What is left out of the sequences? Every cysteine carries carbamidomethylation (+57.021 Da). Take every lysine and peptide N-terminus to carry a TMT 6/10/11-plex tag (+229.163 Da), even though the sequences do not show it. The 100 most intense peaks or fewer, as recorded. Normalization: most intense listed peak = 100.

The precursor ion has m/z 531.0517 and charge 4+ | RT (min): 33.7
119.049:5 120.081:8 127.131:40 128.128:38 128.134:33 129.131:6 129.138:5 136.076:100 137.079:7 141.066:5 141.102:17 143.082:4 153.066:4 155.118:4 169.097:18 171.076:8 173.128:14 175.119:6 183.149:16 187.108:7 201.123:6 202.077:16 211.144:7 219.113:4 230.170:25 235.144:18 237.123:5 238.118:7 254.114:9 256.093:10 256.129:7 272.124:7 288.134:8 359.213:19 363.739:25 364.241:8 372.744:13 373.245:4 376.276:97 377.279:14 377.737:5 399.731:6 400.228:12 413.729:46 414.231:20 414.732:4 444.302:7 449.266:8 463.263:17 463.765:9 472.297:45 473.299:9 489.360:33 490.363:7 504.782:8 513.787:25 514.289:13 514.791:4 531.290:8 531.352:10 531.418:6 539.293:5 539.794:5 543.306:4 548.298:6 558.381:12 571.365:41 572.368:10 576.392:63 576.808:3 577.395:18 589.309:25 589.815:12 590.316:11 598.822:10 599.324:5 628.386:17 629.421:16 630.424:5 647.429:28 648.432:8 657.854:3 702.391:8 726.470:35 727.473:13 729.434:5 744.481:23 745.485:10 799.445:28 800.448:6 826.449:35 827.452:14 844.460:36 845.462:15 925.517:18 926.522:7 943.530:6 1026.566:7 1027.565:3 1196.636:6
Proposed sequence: no reliable match
Neutral mass: 2120.178 Da

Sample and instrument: Sample species: Chryseobacterium sp. P567. Experimental condition: strain: WX1; material: cells; time: 24 h; medium: doxycycline degradation medium. Digestion protease: trypsin. Note that the data were acquired on Orbitrap Exploris 480 with HCD fragmentation.